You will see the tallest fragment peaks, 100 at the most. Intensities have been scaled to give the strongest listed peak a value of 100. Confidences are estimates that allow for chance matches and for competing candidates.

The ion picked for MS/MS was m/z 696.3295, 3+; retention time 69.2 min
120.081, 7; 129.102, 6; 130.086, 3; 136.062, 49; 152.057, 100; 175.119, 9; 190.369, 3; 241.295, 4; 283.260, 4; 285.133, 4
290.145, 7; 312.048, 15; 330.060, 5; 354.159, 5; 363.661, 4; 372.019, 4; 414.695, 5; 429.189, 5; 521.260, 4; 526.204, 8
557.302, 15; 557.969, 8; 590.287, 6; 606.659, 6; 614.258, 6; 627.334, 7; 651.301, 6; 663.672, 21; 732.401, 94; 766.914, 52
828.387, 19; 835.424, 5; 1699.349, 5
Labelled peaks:
175.119,y1 +R
290.145,y2 +D
828.387,y7
414.695,y7 2+
521.260,y9 2+ +GR
627.334,y11 2+ +VL
732.401,y13 2+ +PI
766.914,y14-H3PO4 2+
526.204,b5-H3PO4
663.672,precursor-H3PO4 3+
285.133,FH internal
120.081,Imm-F
Top candidate: GDFHS(ph)PIVLGRPPNTEDR (confidence 90%)
Matched intensity: 47%
Cleavages seen: 6 of 17
Organism: Homo sapiens
Observed mass: 2085.967 Da
Stretches of unproven order: G1-S5, P6-I7, V8-L9, G10-R11, P12-E16

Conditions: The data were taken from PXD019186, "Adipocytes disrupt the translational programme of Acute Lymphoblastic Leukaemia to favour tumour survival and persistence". The sample was prepared from Homo sapiens. Sample conditions: strain: Nalm-6; material: leukaemia cells isolated from co-culture; health: acute lymphoblastic leukaemia; medium: RPMI 1640 with 10% FBS; extract: phosphopeptides (TiO2 enrichment). The proteins underwent trypsin digestion. The mass spectrometer was Q Exactive.